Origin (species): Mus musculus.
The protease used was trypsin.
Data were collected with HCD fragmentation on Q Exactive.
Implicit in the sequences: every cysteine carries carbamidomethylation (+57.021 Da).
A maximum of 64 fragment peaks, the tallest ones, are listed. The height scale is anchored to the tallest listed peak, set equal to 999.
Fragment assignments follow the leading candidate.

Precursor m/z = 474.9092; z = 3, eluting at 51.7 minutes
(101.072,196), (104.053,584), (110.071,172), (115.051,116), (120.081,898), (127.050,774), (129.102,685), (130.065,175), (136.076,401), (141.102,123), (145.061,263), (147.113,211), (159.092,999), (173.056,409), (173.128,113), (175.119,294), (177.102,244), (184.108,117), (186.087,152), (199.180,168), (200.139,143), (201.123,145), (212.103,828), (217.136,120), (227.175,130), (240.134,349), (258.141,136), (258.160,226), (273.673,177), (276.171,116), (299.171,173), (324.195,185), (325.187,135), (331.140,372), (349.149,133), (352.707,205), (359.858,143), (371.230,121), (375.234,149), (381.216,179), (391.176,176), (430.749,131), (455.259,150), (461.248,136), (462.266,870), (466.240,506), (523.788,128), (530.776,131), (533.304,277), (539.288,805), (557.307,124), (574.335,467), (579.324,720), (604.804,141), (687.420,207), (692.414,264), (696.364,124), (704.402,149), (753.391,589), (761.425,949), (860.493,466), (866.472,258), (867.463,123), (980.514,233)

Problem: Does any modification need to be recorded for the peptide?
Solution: Yes, a diglycine remnant of ubiquitin on K8.

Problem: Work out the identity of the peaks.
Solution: 175.119 (y1), 375.234 (y3), 462.266 (y4), 704.402 (y5), 352.707 (y5++), 761.425 (y6), 381.216 (y6++), 860.493 (y7), 430.749 (y7++), 523.788 (y8++), 173.056 (b2), 145.061 (a2), 391.176 (internal GFW), 120.081 (Imm-F), 159.092 (Imm-W)

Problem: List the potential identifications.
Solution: GDGFWVGK[GG]SSLR
Certainty: 0.99

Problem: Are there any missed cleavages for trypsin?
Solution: The peptide contains none.

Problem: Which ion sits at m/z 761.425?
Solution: The annotation at m/z 761.425 is y6, which stands for the last 6 residues (GKSSLR), charge 1+.

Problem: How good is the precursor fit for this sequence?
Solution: From the calculated m/z, 474.9090, an error of +0.4 ppm follows.

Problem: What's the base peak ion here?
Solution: m/z 159.092, ion Imm-W, the immonium ion of tryptophan.